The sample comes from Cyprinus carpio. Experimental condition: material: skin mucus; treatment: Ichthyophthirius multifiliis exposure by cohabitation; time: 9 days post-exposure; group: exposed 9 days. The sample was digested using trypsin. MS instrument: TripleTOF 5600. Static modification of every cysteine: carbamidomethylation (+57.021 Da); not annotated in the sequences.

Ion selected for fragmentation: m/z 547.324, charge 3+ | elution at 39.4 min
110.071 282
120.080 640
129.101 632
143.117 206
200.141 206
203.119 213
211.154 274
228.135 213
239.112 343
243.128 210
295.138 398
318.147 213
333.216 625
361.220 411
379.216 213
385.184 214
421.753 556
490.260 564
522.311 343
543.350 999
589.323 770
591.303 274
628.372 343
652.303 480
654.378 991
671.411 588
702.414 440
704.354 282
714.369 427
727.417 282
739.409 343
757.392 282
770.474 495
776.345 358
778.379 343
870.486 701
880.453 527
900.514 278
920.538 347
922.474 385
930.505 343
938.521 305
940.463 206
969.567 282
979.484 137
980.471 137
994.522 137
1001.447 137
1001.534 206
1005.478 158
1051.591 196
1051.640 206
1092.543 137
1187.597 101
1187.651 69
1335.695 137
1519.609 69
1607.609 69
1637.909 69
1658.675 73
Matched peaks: 333.22: y3 +VSK, 543.35: y5 +PI, 671.41: y6 +Q, 770.47: y7 +V, 129.10: b2++ +KK, 628.37: b5 +ELE, 870.49: b7 +EI, 969.57: b8 +V, 654.38: b11++ +QPI, 739.41: b6-H2O, 589.32: b10-NH3++
Leading candidate: KKELEEIVQPIVSK (0.90)
Calculated mass: 1638.9556 Da
Share of listed intensity explained: 34%
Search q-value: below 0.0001
Order not fixed by the main ion series: E3-E5, E6-I7, P10-I11, V12-K14